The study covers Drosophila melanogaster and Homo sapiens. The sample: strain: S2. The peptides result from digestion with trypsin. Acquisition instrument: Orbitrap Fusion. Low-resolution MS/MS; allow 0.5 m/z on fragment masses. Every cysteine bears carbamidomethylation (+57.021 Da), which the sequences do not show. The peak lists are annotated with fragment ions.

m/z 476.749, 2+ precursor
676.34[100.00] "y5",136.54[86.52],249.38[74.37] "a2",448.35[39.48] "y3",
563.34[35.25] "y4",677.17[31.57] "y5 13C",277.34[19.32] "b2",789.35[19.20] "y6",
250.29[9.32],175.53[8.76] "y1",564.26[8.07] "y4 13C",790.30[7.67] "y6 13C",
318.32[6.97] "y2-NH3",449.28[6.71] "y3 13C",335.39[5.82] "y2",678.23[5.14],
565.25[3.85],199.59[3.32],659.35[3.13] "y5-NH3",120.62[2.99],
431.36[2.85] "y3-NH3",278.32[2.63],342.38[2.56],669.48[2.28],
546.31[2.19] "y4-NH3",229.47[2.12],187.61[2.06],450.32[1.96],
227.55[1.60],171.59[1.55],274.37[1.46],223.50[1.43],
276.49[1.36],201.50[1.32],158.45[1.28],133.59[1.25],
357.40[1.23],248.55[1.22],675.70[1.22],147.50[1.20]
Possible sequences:
1. YLLDLCR 0.99
Calculated monoisotopic mass: 951.4848 Da
Intensity explained: 72%
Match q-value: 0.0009
Neutral mass: 951.483 Da
Order taken from the database: none